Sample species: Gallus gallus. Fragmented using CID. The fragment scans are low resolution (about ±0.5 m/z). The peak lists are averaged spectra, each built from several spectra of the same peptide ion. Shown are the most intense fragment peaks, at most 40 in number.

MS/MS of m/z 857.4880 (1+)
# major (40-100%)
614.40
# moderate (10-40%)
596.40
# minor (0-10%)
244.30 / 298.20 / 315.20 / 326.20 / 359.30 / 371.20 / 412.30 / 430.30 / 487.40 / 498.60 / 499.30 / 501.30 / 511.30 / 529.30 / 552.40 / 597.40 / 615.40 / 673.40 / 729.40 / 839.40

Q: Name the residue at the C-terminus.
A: K, that is, lysine.

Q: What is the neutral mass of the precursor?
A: 856.481 Da, which is the difference m/z − 1.00728 multiplied by 1.

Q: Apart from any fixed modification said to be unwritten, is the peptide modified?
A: No modification to report.

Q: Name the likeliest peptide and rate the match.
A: IAWKDPK
P(correct): 98%

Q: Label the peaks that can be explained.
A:
596.40 b5-H2O
614.40 b5
615.40 b5+i
673.40 y5

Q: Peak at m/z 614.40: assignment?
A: m/z 614.40 = b5; the first 5 residues (IAWKD), charge 1+.

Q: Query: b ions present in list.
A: b5.

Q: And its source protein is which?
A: Vitellogenin-2 (VTG2, P02845), residues 525 to 531.